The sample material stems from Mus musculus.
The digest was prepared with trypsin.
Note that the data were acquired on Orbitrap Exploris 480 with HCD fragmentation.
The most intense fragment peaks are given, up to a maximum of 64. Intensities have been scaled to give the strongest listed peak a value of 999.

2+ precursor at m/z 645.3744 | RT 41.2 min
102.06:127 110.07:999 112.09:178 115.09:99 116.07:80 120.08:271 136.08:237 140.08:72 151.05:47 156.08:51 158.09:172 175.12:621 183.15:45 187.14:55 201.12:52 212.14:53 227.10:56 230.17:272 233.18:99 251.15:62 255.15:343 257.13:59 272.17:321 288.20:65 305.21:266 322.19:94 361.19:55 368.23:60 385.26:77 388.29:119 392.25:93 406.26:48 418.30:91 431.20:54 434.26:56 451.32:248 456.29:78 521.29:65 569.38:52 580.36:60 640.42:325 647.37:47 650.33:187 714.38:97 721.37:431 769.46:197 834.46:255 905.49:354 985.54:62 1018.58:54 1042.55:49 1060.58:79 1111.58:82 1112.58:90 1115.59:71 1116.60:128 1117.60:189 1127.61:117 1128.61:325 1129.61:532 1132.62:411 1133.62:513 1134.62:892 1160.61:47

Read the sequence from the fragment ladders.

For precursor m/z 645.3744 and charge 2+: neutral mass 1288.734 Da.

The y ions, taken from the C-terminus, build up from water plus a proton (19.018):
y1 175.12: +156.10 = R
y2 272.17: +97.05 = P
y3 385.26: +113.09 = L/I
y4 456.29: +71.03 = A
y5 569.38: +113.09 = L/I
y6 640.42: +71.04 = A
y7 769.46: +129.04 = E
Last y -> MH+ (whole peptide): 520.28 = a gap that fits C + L/I, or D + T, or E + S, after taking off the terminal +304.21 (order open)

b ladder as read from the N-terminus, with a proton (1.007) as the base:
b1 392.25: +391.24 = S with the terminal +304.21
b2 521.29: +129.04 = E
b3 650.33: +129.04 = E
b4 721.37: +71.04 = A
b5 834.46: +113.09 = L/I
b6 905.49: +71.03 = A
b7 1018.58: +113.09 = L/I
From: last b ion; to: whole peptide (MH+ - H2O); difference: 253.15 = a gap that fits P + R (order open)

Sequence matched: (+304.21)-SEEALALPR (theoretical mass 1288.731 Da). These steps cannot tell L from I.

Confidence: 99%
Ions assigned: 102.06 imm. E, 112.09 imm. R-NH3, 158.09 y1-NH3, 175.12 y1, 255.15 y2-NH3, 272.17 y2, 305.21 intact tag, 368.23 y3-NH3, 385.26 y3, 392.25 b1, 456.29 y4, 521.29 b2, 569.38 y5, 640.42 y6, 650.33 b3, 721.37 b4, 769.46 y7, 834.46 b5, 905.49 b6, 1018.58 b7